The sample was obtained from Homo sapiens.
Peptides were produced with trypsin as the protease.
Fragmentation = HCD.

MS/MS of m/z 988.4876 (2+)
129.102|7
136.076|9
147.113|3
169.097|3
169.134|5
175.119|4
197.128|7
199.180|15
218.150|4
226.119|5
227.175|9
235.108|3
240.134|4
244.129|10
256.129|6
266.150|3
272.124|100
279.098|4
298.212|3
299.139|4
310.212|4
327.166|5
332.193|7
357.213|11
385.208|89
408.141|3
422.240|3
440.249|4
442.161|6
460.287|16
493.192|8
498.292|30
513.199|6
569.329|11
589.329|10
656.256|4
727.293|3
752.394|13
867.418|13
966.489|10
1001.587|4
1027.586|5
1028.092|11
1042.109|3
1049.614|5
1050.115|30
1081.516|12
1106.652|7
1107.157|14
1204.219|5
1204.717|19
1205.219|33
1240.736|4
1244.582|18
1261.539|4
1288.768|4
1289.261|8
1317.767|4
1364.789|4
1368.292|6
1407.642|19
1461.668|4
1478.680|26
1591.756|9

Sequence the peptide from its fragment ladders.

For the precursor at m/z 988.4876 in charge state 2+, the neutral mass is 1974.961 Da.

y ladder, read from the C-terminal end, beginning with water plus a proton (19.018):
y1 147.113: +128.095 = K
y2 218.150: +71.037 = A
y3 332.193: +114.043 = N
y4 460.287: +128.094 = K
y5 589.329: +129.042 = E
y6 752.394: +163.065 = Y
y7 867.418: +115.024 = D
y8 966.489: +99.071 = V
y9 1081.516: +115.027 = D
y10 1244.582: +163.066 = Y
y11 1407.642: +163.060 = Y
y12 1478.680: +71.038 = A
y13 1591.756: +113.076 = L/I
Gap from the last y ion to MH+: 384.21 = an unread stretch

b ladder from the N-terminus, baseline proton = 1.007:
b2 272.124: +271.117 = a gap that may be D + R (this step gives no order)
b3 385.208: +113.084 = L/I
b4 498.292: +113.084 = L/I
b5 569.329: +71.037 = A

Reading, N- to C-terminus: <gap 271.117>LLAYYDVDYEKNAK (unresolved stretches are given as masses). Any L could be I.

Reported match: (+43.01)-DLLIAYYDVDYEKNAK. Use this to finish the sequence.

(+43.01)-DL weighs 271.117, for the gap of 271.117.
Total: 1974.957 Da calculated, 1974.961 Da from the precursor.

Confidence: 0.99
What each peak is:
- 129.102: y1-18
- 136.076: imm(Y)
- 147.113: y1
- 199.180: int(LL-28)
- 218.150: y2
- 227.175: int(LL)
- 235.108: int(AY)
- 244.129: a2
- 272.124: b2
- 279.098: int(YD)
- 298.212: int(LIA)
- 332.193: y3
- 357.213: a3
- 385.208: b3
- 408.141: int(DYE)
- 442.161: int(YYD)
- 460.287: y4
- 493.192: int(YDVD)
- 498.292: b4
- 513.199: int(AYYD)
- 569.329: b5
- 589.329: y5
- 752.394: y6
- 867.418: y7
- 966.489: y8
- 1081.516: y9
- 1244.582: y10
- 1407.642: y11
- 1478.680: y12
- 1591.756: y13